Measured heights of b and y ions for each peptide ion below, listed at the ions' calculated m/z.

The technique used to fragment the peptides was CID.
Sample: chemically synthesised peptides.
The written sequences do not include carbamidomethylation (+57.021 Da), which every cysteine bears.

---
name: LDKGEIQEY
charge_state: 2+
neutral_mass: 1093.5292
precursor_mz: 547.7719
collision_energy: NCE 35
mz: [182.081, 229.118, 311.124, 328.684, 357.213, 392.714, 414.235, 433.716, 439.182, 457.235, 491.230, 543.277, 552.266, 656.361, 681.309, 738.330, 784.420, 866.425, 913.463, 981.452]
int: [0.460, 0.130, 0.230, 0.040, 0.070, 0.070, 0.040, 0.140, 0.440, 0.840, 0.020, 0.020, 0.050, 0.740, 0.020, 0.120, 1.000, 0.240, 0.940, 0.060]
ann: ["y1", "b2", "y2", "b6++", "b3", "b7++", "b4", "y7++", "y3", "b8++", "y8++", "b5", "y4", "b6", "y5", "y6", "b7", "y7", "b8", "y8"]

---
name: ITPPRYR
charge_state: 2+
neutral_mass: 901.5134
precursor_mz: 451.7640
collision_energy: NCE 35
mz: [175.119, 215.139, 338.182, 344.698, 395.222, 591.336, 688.389, 728.409]
int: [0.030, 0.030, 0.010, 1.000, 0.110, 0.040, 0.210, 0.030]
ann: ["y1", "b2", "y2", "y5++", "y6++", "y4", "y5", "b6"]

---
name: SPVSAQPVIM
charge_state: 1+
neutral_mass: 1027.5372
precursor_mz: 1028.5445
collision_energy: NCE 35
mz: [371.193, 442.230, 459.264, 570.288, 587.322, 658.359, 667.341, 745.391, 766.409, 844.460, 879.493]
int: [0.020, 0.060, 0.260, 0.720, 0.080, 0.020, 0.040, 0.030, 0.310, 0.060, 1.000]
ann: ["b4", "b5", "y4", "b6", "y5", "y6", "b7", "y7", "b8", "y8", "b9"]

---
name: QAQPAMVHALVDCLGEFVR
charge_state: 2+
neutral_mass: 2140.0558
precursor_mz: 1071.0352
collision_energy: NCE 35
mz: [421.256, 547.769, 550.298, 607.320, 627.292, 708.359, 720.404, 726.360, 757.893, 767.879, 823.413, 863.419, 880.435, 907.458, 934.456, 971.487, 983.979, 995.461, 1007.006, 1047.540, 1094.530, 1146.609, 1207.614, 1261.636, 1278.651, 1415.710, 1514.778, 1534.750, 1645.819, 1813.909, 1966.951]
int: [0.103, 0.026, 0.026, 0.205, 0.103, 0.154, 0.128, 0.077, 0.051, 0.051, 0.154, 0.154, 1.000, 1.000, 0.128, 0.179, 0.051, 0.590, 0.128, 0.154, 0.359, 0.128, 0.539, 0.154, 0.590, 0.872, 0.359, 0.026, 0.128, 0.205, 0.051]
ann: ["y3", "y9++", "y4", "y5", "b6", "y12++", "y6", "b7", "y13++", "b14++", "y14++", "b8", "y7", "y16++", "b9", "y17++", "b18++", "y8", "y18++", "b10", "y9", "b11", "y10", "b12", "y11", "y12", "y13", "b14", "y14", "y16", "b18"]